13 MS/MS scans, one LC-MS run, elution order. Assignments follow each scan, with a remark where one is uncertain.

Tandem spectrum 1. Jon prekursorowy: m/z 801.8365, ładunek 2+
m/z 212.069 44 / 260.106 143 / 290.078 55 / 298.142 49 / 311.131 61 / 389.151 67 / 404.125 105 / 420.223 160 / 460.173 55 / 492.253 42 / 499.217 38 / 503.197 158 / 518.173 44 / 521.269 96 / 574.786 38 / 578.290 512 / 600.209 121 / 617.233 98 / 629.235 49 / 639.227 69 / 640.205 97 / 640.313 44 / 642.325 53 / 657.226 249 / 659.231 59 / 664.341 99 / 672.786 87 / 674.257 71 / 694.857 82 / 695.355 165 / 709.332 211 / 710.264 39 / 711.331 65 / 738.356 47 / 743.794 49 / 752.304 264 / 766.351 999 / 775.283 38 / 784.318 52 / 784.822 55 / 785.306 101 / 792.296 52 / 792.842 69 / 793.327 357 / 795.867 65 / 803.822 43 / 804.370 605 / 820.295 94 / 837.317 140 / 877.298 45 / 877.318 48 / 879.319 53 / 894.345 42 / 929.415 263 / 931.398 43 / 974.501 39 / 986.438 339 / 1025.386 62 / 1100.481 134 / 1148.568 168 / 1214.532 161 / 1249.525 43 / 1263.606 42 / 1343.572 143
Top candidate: VC(+57.02)ENNGYGMGTSSAR [confident]
Formula: C62H99N21O25S2
Calculated monoisotopic mass: 1601.6562 Da
Share of listed intensity explained: 65%
Peaks accounted for: 260.106 (b2) | 389.151 (b3) | 404.125 (internal C(+57.02)EN) | 420.223 (y4) | 503.197 (b4) | 521.269 (y5) | 578.290 (y6) | 600.209 (b5-NH3) | 617.233 (b5) | 657.226 (b6-NH3) | 674.257 (b6) | 709.332 (y7) | 743.794 (y14-NH3²⁺) | 752.304 (y14²⁺) | 766.351 (y8) | 792.842 (p-H2O²⁺) | 793.327 (p-NH3²⁺) | 820.295 (b7-NH3) | 837.317 (b7) | 877.318 (b8-NH3) | 894.345 (b8) | 929.415 (y9) | 986.438 (y10) | 1025.386 (b9) | 1100.481 (y11) | 1214.532 (y12) | 1343.572 (y13)

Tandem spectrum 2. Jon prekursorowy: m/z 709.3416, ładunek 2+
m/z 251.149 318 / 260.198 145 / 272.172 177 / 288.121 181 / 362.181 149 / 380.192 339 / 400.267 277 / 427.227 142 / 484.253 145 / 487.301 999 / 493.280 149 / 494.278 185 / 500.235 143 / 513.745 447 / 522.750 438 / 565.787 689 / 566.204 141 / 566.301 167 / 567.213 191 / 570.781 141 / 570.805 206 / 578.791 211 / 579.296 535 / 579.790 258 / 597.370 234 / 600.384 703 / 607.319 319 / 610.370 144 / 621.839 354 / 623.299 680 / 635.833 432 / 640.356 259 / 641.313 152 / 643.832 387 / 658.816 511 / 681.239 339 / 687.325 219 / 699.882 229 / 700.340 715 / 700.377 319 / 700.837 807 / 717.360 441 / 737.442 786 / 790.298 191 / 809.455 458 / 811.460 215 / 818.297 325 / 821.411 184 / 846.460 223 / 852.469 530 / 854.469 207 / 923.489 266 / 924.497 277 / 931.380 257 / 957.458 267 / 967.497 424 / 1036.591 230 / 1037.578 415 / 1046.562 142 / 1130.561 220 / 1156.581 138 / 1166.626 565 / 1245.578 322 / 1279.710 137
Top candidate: TADYDDHLSKPR [confident]
Formula: C60H92N18O22
Calculated monoisotopic mass: 1416.6634 Da
Share of listed intensity explained: 47%
Peaks accounted for: 251.149 (internal HL) | 272.172 (y2) | 288.121 (b3) | 400.267 (y3) | 484.253 (y8²⁺) | 487.301 (y4) | 565.787 (y9²⁺) | 566.204 (b5) | 600.384 (y5) | 623.299 (y10²⁺) | 658.816 (y11²⁺) | 681.239 (b6) | 700.340 (p-H2O²⁺) | 700.837 (p-H2O²⁺ isotope) | 737.442 (y6) | 790.298 (a7) | 818.297 (b7) | 852.469 (y7) | 931.380 (b8) | 967.497 (y8) | 1130.561 (y9) | 1245.578 (y10)

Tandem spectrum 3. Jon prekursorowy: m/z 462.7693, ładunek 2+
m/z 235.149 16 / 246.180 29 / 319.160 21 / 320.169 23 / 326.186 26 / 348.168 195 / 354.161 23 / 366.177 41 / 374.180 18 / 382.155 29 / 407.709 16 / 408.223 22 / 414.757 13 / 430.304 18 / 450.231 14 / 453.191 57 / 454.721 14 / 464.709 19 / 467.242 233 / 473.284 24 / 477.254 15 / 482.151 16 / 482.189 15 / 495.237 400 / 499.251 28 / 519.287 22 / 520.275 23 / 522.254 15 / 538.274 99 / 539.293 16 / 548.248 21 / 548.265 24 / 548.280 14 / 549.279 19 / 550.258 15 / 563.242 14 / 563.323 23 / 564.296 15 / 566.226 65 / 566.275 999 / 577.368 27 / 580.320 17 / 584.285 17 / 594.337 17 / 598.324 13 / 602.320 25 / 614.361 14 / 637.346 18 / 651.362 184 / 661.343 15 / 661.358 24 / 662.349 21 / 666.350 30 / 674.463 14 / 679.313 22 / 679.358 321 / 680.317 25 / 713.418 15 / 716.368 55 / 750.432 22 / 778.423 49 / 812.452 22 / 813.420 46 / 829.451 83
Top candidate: LD(-18.01)HFAIVK [likely]
Peaks accounted for: 246.180 (y2) | 320.169 (a3) | 348.168 (b3) | 382.155 (internal D(-18.01)HF) | 430.304 (y4) | 453.191 (internal D(-18.01)HFA) | 467.242 (a4) | 495.237 (b4) | 548.265 (b5-H2O) | 566.275 (b5) | 577.368 (y5) | 651.362 (a6) | 661.343 (b6-H2O) | 679.358 (b6) | 750.432 (a7) | 778.423 (b7)

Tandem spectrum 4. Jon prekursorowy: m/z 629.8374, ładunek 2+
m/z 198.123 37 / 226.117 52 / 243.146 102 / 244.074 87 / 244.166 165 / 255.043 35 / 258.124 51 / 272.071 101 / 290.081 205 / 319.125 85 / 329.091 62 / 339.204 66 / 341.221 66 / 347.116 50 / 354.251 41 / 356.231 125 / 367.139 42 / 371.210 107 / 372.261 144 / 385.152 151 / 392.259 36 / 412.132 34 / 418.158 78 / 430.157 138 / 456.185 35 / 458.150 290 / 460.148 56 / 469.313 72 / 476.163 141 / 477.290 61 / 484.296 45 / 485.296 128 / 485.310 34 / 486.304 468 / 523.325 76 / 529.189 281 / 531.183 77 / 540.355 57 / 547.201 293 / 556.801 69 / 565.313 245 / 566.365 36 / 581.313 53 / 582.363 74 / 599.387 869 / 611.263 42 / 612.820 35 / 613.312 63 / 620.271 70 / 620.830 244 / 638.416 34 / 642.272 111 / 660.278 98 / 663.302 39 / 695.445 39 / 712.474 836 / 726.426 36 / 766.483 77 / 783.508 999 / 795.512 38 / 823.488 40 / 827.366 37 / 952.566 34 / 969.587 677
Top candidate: EC(+57.02)WAILNKPK [confident]
Formula: C57H91N15O15S
Calculated monoisotopic mass: 1257.6540 Da
Share of listed intensity explained: 81%
Peaks accounted for: 243.146 (internal NK) | 244.166 (y2) | 258.124 (internal WA) | 272.071 (b2-H2O) | 290.081 (b2) | 319.125 (internal C(+57.02)W-CO) | 341.221 (internal ILN) | 347.116 (internal C(+57.02)W) | 354.251 (y3-H2O) | 356.231 (internal LNK) | 371.210 (internal WAI) | 372.261 (y3) | 392.259 (y7²⁺) | 458.150 (b3-H2O) | 469.313 (internal ILNK) | 476.163 (b3) | 484.296 (internal WAIL) | 485.296 (y8²⁺) | 486.304 (y4) | 529.189 (b4-H2O) | 547.201 (b4) | 556.801 (y9-NH3²⁺) | 565.313 (y9²⁺) | 582.363 (y5-NH3) | 599.387 (y5) | 620.830 (p-H2O²⁺) | 642.272 (b5-H2O) | 660.278 (b5) | 695.445 (y6-NH3) | 712.474 (y6) | 766.483 (y7-NH3) | 783.508 (y7) | 952.566 (y8-NH3) | 969.587 (y8)

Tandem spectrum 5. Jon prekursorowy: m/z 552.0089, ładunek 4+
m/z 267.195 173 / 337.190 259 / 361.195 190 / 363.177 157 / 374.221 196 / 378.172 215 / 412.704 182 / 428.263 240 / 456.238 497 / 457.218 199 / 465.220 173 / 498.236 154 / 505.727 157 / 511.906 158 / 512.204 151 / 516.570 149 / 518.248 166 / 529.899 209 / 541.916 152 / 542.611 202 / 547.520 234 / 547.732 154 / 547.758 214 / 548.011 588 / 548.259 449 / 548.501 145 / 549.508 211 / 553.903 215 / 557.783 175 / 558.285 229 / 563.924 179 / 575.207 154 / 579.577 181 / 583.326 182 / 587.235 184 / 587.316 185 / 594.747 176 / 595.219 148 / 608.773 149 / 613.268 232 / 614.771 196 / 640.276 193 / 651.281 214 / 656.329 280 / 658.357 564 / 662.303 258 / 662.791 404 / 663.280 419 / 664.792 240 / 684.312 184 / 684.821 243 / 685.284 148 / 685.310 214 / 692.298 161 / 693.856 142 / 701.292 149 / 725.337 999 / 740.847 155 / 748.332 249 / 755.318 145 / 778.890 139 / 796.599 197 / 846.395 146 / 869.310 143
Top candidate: no reliable match

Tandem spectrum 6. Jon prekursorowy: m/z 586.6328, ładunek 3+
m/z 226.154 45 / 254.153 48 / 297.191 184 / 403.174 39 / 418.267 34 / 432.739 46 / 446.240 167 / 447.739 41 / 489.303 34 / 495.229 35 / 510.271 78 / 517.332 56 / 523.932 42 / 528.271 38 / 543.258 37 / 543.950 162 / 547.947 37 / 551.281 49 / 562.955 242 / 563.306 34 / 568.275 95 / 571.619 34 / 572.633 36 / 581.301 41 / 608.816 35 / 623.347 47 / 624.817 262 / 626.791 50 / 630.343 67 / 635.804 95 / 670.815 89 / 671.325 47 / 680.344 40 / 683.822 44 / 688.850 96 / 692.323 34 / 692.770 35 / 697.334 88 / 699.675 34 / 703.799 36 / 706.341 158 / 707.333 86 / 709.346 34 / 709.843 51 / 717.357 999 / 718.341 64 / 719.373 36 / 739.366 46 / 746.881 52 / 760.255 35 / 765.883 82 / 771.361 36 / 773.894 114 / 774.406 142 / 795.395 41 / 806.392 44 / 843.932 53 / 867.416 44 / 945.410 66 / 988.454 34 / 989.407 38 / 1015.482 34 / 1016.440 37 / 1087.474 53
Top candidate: AGT(-18.01)LGQLEDMRDAALSK [probable]
Formula: C73H124N22O26S
Calculated monoisotopic mass: 1756.8778 Da
Share of listed intensity explained: 58%
Peaks accounted for: 254.153 (internal GT(-18.01)L) | 403.174 (internal DMR) | 418.267 (y4) | 446.240 (y8²⁺) | 489.303 (y5) | 510.271 (b6) | 543.950 (y15³⁺) | 562.955 (y16³⁺) | 568.275 (y10²⁺) | 623.347 (b7) | 624.817 (y11²⁺) | 626.791 (b12-NH3²⁺) | 670.815 (b13²⁺) | 680.344 (y12-NH3²⁺) | 688.850 (y12²⁺) | 697.334 (b14-H2O²⁺) | 706.341 (b14²⁺) | 717.357 (y13²⁺) | 773.894 (y14²⁺) | 806.392 (b16²⁺) | 843.932 (y16²⁺) | 867.416 (b9)

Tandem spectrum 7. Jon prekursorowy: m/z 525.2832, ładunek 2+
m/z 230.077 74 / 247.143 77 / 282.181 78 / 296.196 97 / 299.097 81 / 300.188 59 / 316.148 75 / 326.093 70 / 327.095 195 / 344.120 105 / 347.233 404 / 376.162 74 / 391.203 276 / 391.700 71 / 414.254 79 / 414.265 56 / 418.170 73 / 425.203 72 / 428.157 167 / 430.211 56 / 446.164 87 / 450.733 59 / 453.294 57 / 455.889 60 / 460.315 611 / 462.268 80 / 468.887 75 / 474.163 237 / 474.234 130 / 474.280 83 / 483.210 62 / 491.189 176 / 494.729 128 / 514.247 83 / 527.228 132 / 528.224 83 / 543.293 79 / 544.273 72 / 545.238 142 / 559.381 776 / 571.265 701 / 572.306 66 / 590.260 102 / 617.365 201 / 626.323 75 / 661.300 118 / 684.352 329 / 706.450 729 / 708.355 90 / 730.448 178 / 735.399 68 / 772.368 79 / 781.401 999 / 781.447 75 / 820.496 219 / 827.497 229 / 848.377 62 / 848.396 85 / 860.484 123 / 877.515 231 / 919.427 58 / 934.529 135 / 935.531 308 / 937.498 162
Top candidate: N(+0.98)GGNFVISIK [probable]
Formula: C47H76N12O15
Calculated monoisotopic mass: 1048.5553 Da
Share of listed intensity explained: 39%
Peaks accounted for: 230.077 (b3) | 327.095 (b4-NH3) | 344.120 (b4) | 347.233 (y3) | 376.162 (internal GGNF) | 460.315 (y4) | 474.163 (b5-NH3) | 491.189 (b5) | 559.381 (y5) | 590.260 (b6) | 706.450 (y6) | 772.368 (b8-H2O) | 820.496 (y7) | 860.484 (y8-NH3) | 877.515 (y8) | 934.529 (y9)

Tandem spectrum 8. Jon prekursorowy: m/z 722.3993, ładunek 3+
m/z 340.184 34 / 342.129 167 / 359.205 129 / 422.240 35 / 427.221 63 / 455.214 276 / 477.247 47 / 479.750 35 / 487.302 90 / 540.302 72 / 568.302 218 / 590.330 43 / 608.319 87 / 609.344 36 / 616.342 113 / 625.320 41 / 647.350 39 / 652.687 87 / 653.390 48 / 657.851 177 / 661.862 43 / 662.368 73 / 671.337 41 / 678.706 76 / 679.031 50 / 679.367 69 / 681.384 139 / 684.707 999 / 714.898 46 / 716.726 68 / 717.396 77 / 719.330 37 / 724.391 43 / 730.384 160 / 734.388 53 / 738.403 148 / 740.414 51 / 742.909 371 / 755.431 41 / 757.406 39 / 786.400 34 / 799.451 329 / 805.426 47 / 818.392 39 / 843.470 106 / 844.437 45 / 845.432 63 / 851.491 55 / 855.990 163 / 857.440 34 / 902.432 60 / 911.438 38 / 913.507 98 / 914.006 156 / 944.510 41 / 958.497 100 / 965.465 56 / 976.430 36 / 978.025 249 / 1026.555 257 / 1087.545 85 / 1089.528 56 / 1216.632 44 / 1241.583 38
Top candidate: no peptide assigned

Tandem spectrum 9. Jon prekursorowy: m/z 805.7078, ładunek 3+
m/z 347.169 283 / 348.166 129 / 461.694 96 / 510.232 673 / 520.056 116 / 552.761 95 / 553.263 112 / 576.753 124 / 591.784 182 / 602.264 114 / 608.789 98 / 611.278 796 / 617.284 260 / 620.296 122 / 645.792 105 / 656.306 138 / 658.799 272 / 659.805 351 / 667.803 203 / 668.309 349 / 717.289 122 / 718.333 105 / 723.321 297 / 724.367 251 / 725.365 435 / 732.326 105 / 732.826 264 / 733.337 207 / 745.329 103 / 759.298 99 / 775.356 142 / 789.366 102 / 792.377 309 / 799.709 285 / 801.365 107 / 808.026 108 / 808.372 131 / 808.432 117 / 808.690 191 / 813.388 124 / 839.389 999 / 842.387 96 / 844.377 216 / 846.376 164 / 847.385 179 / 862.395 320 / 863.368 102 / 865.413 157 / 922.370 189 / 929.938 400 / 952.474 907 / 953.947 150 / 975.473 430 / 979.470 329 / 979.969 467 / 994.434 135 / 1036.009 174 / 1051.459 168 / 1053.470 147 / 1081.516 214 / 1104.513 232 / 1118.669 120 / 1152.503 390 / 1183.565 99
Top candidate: RPGEMGFSIEETELDLTYGS(+27.99)R [probable]
Formula: C103H159N27O38S
Calculated monoisotopic mass: 2414.1060 Da
Share of listed intensity explained: 50%
Peaks accounted for: 347.169 (y3) | 510.232 (y4) | 552.761 (b10²⁺) | 553.263 (b10²⁺ isotope) | 591.784 (y10²⁺) | 611.278 (y5) | 617.284 (b11²⁺) | 656.306 (y11²⁺) | 658.799 (b12-H2O²⁺) | 667.803 (b12²⁺) | 723.321 (b13-H2O²⁺) | 724.367 (y6) | 732.326 (b13²⁺) | 775.356 (b7) | 799.709 (p-H2O³⁺) | 839.389 (y7) | 844.377 (b8-H2O) | 846.376 (b15²⁺) | 862.395 (b8) | 952.474 (y8) | 975.473 (b9) | 1081.516 (y9) | 1104.513 (b10)

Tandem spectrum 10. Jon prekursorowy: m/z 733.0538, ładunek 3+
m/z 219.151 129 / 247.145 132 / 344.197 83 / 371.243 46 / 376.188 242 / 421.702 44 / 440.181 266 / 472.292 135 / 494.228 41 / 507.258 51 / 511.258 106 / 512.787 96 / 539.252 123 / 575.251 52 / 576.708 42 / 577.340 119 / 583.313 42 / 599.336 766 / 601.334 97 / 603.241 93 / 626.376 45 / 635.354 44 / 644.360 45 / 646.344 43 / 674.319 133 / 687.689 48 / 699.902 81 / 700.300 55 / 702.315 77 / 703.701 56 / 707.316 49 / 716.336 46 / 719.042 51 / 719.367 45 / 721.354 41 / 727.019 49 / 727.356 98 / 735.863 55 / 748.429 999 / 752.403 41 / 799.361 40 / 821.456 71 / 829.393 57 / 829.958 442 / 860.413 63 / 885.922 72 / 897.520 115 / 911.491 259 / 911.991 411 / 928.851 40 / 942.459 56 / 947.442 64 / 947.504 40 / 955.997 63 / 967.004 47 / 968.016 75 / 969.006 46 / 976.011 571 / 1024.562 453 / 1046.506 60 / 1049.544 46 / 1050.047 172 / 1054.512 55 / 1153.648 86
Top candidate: unidentified

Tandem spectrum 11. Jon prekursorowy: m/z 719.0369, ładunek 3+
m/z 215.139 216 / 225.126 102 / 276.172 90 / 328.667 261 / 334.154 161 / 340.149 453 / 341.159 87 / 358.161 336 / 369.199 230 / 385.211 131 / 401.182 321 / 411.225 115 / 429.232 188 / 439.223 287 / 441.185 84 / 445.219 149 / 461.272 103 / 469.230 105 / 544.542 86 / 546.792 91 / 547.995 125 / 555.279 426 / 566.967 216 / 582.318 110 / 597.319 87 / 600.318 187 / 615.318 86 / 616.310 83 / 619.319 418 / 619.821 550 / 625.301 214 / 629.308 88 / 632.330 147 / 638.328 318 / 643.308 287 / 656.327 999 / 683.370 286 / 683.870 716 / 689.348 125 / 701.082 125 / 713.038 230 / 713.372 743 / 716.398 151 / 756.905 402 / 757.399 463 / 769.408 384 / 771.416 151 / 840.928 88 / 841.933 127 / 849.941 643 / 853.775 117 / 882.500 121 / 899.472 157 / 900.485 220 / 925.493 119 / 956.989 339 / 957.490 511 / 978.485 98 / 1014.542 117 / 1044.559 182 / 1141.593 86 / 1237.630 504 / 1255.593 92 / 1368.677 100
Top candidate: EIDVWFKPEEILTWH(+57.02)R [likely]
Peaks accounted for: 215.139 (a2) | 225.126 (b2-H2O) | 276.172 (internal FK) | 328.667 (y4²⁺) | 334.154 (internal WF) | 340.149 (b3-H2O) | 358.161 (b3) | 369.199 (y2) | 385.211 (y5²⁺) | 401.182 (internal DVW) | 439.223 (b4-H2O) | 469.230 (internal PEEI) | 555.279 (y3) | 582.318 (internal PEEIL) | 615.318 (a5) | 619.319 (y9²⁺) | 619.821 (y9²⁺ isotope) | 625.301 (b5-H2O) | 638.328 (y14³⁺) | 643.308 (b5) | 656.327 (y4) | 683.370 (y10²⁺) | 713.038 (p-H2O³⁺) | 713.372 (p-NH3³⁺) | 756.905 (y11²⁺) | 769.408 (y5) | 840.928 (y12-H2O²⁺) | 849.941 (y12²⁺) | 882.500 (y6) | 899.472 (y13²⁺) | 956.989 (y14²⁺) | 957.490 (y14²⁺ isotope) | 1237.630 (y9) | 1255.593 (b10-H2O) | 1368.677 (b11-H2O)

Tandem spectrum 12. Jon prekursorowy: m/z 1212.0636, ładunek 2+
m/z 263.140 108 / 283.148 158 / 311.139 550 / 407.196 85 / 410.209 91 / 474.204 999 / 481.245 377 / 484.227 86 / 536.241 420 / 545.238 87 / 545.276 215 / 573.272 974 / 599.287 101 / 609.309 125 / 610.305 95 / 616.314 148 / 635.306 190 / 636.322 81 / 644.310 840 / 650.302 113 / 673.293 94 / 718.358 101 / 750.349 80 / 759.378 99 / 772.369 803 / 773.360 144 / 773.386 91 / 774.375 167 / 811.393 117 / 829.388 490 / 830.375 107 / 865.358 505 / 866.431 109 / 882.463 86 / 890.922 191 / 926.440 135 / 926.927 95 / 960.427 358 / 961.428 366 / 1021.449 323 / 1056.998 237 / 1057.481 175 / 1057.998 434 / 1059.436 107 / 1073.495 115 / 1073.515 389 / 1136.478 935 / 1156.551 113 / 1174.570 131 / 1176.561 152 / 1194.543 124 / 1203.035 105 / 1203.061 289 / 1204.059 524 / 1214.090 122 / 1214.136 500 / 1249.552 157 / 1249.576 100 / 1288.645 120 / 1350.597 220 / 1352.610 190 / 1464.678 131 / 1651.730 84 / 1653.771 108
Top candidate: no peptide assigned

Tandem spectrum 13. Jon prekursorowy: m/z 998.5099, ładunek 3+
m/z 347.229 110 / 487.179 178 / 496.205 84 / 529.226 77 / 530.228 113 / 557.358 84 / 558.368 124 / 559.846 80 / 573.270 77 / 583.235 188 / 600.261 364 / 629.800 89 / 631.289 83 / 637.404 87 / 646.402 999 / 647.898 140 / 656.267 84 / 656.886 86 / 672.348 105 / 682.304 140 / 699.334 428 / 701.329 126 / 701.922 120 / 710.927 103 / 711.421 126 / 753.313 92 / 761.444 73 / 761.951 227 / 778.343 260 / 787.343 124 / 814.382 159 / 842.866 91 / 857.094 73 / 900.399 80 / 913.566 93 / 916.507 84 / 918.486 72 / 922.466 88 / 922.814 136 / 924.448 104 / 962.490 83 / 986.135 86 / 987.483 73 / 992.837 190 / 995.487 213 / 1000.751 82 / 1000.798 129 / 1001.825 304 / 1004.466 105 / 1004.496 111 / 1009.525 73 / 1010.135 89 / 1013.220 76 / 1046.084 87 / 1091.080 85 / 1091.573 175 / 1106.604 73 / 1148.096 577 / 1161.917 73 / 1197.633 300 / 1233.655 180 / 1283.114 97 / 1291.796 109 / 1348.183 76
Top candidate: IDADNAVNSDFFYSE(+14.02)PPLADLKPLLSK [unlikely]; alternatively IDADNAVNSD(+14.02)FFYSEPPLADLKPLLSK [unlikely]
The doubt is over which residue is modified.
Peaks accounted for (first sequence): 347.229 (y3) | 529.226 (b5) | 557.358 (y5) | 583.235 (b6-NH3) | 600.261 (b6) | 637.404 (y12-H2O²⁺) | 646.402 (y12²⁺) | 682.304 (b7-NH3) | 699.334 (b7) | 761.444 (y14²⁺) | 900.399 (b9) | 913.566 (y8) | 916.507 (y16²⁺) | 922.466 (y25³⁺) | 992.837 (p-NH3³⁺) | 1091.080 (y19²⁺) | 1091.573 (y19²⁺ isotope) | 1148.096 (y20²⁺) | 1197.633 (y21²⁺) | 1291.796 (y12)

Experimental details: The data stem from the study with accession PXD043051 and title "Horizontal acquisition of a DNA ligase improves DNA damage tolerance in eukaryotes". Taxonomy: Adineta vaga. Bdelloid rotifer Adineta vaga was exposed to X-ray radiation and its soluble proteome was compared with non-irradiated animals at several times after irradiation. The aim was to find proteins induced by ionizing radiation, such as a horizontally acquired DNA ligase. Protease for the digest: trypsin. Tandem mass spectra were obtained on timsTOF Pro.